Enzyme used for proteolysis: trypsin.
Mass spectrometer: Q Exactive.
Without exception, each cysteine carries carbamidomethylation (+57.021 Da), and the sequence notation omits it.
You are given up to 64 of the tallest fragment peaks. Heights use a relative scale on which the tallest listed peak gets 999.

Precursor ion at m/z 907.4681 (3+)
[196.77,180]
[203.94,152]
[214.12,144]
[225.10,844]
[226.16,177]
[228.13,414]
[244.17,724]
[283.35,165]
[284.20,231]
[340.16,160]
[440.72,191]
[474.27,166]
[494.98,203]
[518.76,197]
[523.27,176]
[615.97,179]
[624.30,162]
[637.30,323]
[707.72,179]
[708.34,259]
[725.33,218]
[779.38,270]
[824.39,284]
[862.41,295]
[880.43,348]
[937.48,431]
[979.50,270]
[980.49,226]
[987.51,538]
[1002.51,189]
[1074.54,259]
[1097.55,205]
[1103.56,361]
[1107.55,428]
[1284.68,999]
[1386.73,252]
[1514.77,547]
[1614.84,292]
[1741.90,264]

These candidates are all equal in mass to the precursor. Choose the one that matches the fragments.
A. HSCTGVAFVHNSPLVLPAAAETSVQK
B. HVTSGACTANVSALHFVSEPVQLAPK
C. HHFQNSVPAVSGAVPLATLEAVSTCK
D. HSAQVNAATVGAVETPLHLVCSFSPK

D
Totals of matched b and y ions: 1 for A, 1 for B, 0 for C and 17 for D.

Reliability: 99%
Labelled peaks: y2 (244.17); y6 (725.33); y8 (937.48); y9 (1074.54); y11 (1284.68); y13 (1514.77); y16 (1741.90); b2 (225.10); b5 (523.27); b6 (637.30); b7 (708.34); b8 (779.38); b9 (880.43); b9^2 (440.72); b10 (979.50); b11^2 (518.76); b12 (1107.55); y2-H2O (226.16); b9-H2O (862.41); int VN (214.12); int QV (228.13)